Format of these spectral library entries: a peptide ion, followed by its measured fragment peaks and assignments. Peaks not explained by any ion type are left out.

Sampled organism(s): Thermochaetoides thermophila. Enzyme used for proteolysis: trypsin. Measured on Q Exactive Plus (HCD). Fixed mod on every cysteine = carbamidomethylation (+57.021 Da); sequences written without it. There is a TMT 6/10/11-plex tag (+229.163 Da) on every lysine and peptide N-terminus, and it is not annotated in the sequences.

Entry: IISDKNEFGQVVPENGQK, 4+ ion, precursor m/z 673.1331
1) 120.081,6.7% F immonium
2) 186.087,3.1% GQ internal
3) 199.108,5.7% PE-CO internal
4) 227.102,6.8% PE internal
5) 230.170,7.0% tag ion
6) 315.259,1.4% a1
7) 333.155,1.8% FGQ internal
8) 341.145,2.8% PEN internal
9) 343.254,3.3% b1
10) 376.275,14.9% y1
11) 398.166,1.3% PENG internal
12) 442.244,2.2% y6-H2O²⁺
13) 442.737,6.4% y6-NH3²⁺
14) 451.250,24.4% y6²⁺
15) 456.338,2.7% b2
16) 487.306,1.5% y2-NH3
17) 500.784,1.2% y7²⁺
18) 504.334,5.1% y2
19) 508.331,5.1% b5²⁺
20) 526.226,1.1% PENGQ internal
21) 543.375,1.0% b3
22) 561.355,12.1% y3
23) 565.351,6.7% b6²⁺
24) 629.873,30.8% b7²⁺
25) 658.396,4.0% b4
26) 675.398,18.2% y4
27) 694.894,1.1% b8-NH3²⁺
28) 703.408,14.4% b8²⁺
29) 731.918,15.4% b9²⁺
30) 786.430,1.8% y5-H2O
31) 795.947,100.0% b10²⁺
32) 804.441,7.4% y5
33) 836.969,1.6% b11-NH3²⁺
34) 837.471,2.2% b11-NH3²⁺ 13C
35) 845.482,55.9% b11²⁺
36) 883.482,2.9% y6-H2O
37) 884.468,9.1% y6-NH3
38) 895.016,24.0% b12²⁺
39) 901.493,62.4% y6
40) 1000.561,1.8% y7
Posterior probability: 99%

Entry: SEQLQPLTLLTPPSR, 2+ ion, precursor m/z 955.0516
1) 175.118,10.2% y1
2) 211.143,3.9% PL internal
3) 230.170,39.0% tag ion
4) 317.202,10.6% b1
5) 342.175,6.8% y3-NH3
6) 359.204,3.7% y3
7) 418.249,11.0% a2
8) 439.227,30.2% y4-NH3
9) 446.243,23.8% b2
10) 456.256,45.4% y4
11) 540.279,3.5% y5-NH3
12) 546.307,9.4% a3
13) 557.303,8.2% y5
14) 574.302,43.5% b3
15) 659.391,12.4% y12-H2O²⁺
16) 687.386,33.3% b4
17) 783.469,8.6% y7
18) 787.451,18.4% a5
19) 797.430,4.9% b5-H2O
20) 815.445,100.0% b5
21) 884.513,9.6% y8
22) 946.045,18.3% precursor-H2O²⁺
23) 946.552,29.5% precursor-H2O²⁺ 13C
24) 997.594,5.2% y9
25) 1025.580,7.2% b7
26) 1094.654,86.1% y10
27) 1098.628,3.8% a8
28) 1108.624,4.9% b8-H2O
29) 1126.631,8.9% b8
30) 1127.626,9.3% b8 13C
31) 1204.692,3.5% y11-H2O
32) 1222.709,34.4% y11
33) 1239.710,12.1% b9
34) 1335.798,17.2% y12
35) 1352.798,12.0% b10
36) 1436.826,3.6% b11-NH3
37) 1446.830,5.5% y13-NH3
38) 1453.840,14.2% b11
39) 1463.855,12.4% y13
40) 1592.892,6.7% y14
Posterior probability: 99%

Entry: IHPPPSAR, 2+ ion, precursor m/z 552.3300
1) 110.071,46.3% H immonium
2) 175.119,37.0% y1
3) 230.170,66.8% tag ion
4) 312.675,6.6% y6²⁺
5) 315.258,29.0% a1
6) 343.253,53.6% b1
7) 381.206,7.6% y7²⁺
8) 452.317,15.6% a2
9) 480.312,64.7% b2
10) 510.267,6.4% y5-NH3
11) 527.291,15.7% y5
12) 543.324,4.3% precursor-H2O²⁺
13) 543.818,6.1% precursor-NH3²⁺
14) 544.319,7.2% precursor-NH3²⁺ 13C
15) 607.321,11.7% y6-NH3
16) 624.345,100.0% y6
17) 761.404,53.7% y7
18) 929.533,4.5% b7
Posterior probability: 85%

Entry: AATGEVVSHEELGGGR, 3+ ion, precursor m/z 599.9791
1) 102.055,2.4% E immonium
2) 110.071,30.2% H immonium
3) 112.087,1.2% R-NH3 immonium
4) 158.092,2.9% y1-NH3
5) 175.119,4.0% y1
6) 187.071,2.6% GE internal
7) 187.107,1.6% VS internal
8) 197.103,4.5% SH-CO internal
9) 207.087,1.5% SH-H2O internal
10) 215.113,1.5% y2-NH3
11) 225.098,10.4% SH internal
12) 230.170,4.3% tag ion
13) 239.113,1.8% HE-CO internal
14) 249.097,1.2% HE-H2O internal
15) 267.108,4.3% HE internal
16) 272.135,1.7% y3-NH3
17) 273.211,1.0% a1
18) 289.161,2.8% y3
19) 301.207,3.7% b1
20) 324.165,1.0% VSH internal
21) 329.156,3.3% y4-NH3
22) 346.182,14.7% y4
23) 354.141,3.6% SHE internal
24) 372.243,4.2% b2
25) 378.140,1.1% HEE-H2O internal
26) 396.150,1.7% HEE internal
27) 418.703,1.5% y8-H2O²⁺
28) 427.708,30.4% y8²⁺
29) 442.240,1.3% y5-NH3
30) 459.267,20.0% y5
31) 462.219,3.2% y9-H2O²⁺
32) 471.224,21.4% y9²⁺
33) 473.293,6.7% b3
34) 483.183,3.2% SHEE internal
35) 511.755,1.1% y10-H2O²⁺
36) 520.759,6.7% y10²⁺
37) 530.313,12.4% b4
38) 532.289,6.1% b9-H2O²⁺
39) 541.295,5.1% b9²⁺
40) 570.296,6.3% y11²⁺
41) 588.309,40.7% y6
42) 593.977,11.3% precursor-H2O³⁺
43) 596.810,1.2% b10-H2O²⁺
44) 605.816,13.7% b10²⁺
45) 631.361,8.7% a5
46) 659.355,100.0% b5
47) 670.337,14.1% b11²⁺
48) 699.342,7.0% y7-H2O
49) 713.847,1.5% y14²⁺
50) 717.352,66.7% y7
51) 726.880,3.1% b12²⁺
52) 730.429,9.4% a6
53) 749.367,1.6% y15²⁺
54) 755.391,1.6% b13²⁺
55) 758.424,78.9% b6
56) 783.901,1.0% b14²⁺
57) 812.411,1.5% b15²⁺
58) 829.497,2.3% a7
59) 837.387,1.6% y8-NH3
60) 854.411,33.7% y8
61) 857.492,28.9% b7
62) 916.530,2.1% a8
63) 923.433,5.9% y9-H2O
64) 926.514,13.3% b8-H2O
65) 941.442,54.9% y9
66) 944.524,27.2% b8
67) 1022.498,1.0% y10-H2O
68) 1040.511,13.3% y10
69) 1139.578,1.9% y11
70) 1325.645,1.0% y13
Posterior probability: 99%

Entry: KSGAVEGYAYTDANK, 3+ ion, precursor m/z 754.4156
1) 136.075,20.8% Y immonium
2) 207.112,3.6% YA-CO internal
3) 217.082,3.2% TD internal
4) 230.170,28.4% tag ion
5) 235.108,3.5% YA internal
6) 237.123,2.5% YT-CO internal
7) 265.118,2.4% YT internal
8) 292.129,2.4% GYA internal
9) 366.243,2.5% b3²⁺
10) 376.274,18.8% y1
11) 401.762,22.0% b4²⁺
12) 451.296,22.6% b5²⁺
13) 490.318,27.0% y2
14) 515.818,37.1% b6²⁺
15) 544.328,69.8% b7²⁺
16) 561.354,57.8% y3
17) 587.427,5.7% b1
18) 625.860,82.9% b8²⁺
19) 652.370,3.2% b9-H2O²⁺
20) 659.357,2.5% y4-NH3
21) 661.378,100.0% b9²⁺
22) 676.382,50.1% y4
23) 742.911,27.1% b10²⁺
24) 748.409,16.9% precursor-H2O³⁺
25) 759.416,3.9% y5-H2O
26) 774.524,3.6% a4
27) 777.430,68.2% y5
28) 784.431,2.5% b11-H2O²⁺
29) 793.434,10.1% b11²⁺
30) 802.518,9.6% b4
31) 841.941,3.9% b12-H2O²⁺
32) 850.947,27.4% b12²⁺
33) 873.596,2.8% a5
34) 886.464,5.8% b13²⁺
35) 901.588,10.0% b5
36) 922.483,2.6% y6-H2O
37) 923.466,2.8% y6-NH3
38) 940.492,46.7% y6
39) 1002.636,2.8% a6
40) 1011.530,30.1% y7
41) 1030.632,9.6% b6
42) 1087.648,14.5% b7
43) 1174.592,4.6% y8
44) 1222.725,5.6% a8
45) 1231.613,14.4% y9
46) 1250.713,11.9% b8
47) 1321.751,10.8% b9
48) 1360.661,4.6% y10
Posterior probability: 99%

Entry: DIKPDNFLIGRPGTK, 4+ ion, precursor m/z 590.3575
1) 120.080,18.6% F immonium
2) 230.170,50.8% tag ion
3) 316.202,14.7% y4²⁺
4) 345.196,20.4% b1
5) 376.274,47.0% y1
6) 408.272,35.9% b3²⁺
7) 479.306,6.8% y7²⁺
8) 514.312,100.0% b5²⁺
9) 534.344,10.9% y3
10) 535.847,8.3% y8²⁺
11) 571.334,38.2% b6²⁺
12) 576.677,65.7% b11³⁺
13) 585.857,16.0% precursor-H2O⁴⁺
14) 586.103,28.3% precursor-NH3⁴⁺
15) 586.354,22.5% precursor-NH3⁴⁺ 13C
16) 609.382,12.7% y9²⁺
17) 613.384,8.4% y4-H2O
18) 631.397,97.0% y4
19) 634.386,10.4% y13³⁺
20) 634.717,13.6% y13³⁺ 13C
21) 644.869,34.3% b7²⁺
22) 657.893,6.0% y10-NH3²⁺
23) 666.403,94.7% y10²⁺
24) 672.077,33.7% y14³⁺
25) 672.413,47.5% y14³⁺ 13C
26) 701.409,49.1% b8²⁺
27) 772.443,39.1% y12²⁺
28) 786.464,10.5% b10²⁺
29) 855.505,5.3% b11-H2O²⁺
30) 855.998,13.2% b11-NH3²⁺
31) 940.575,6.1% y7-NH3
Posterior probability: 99%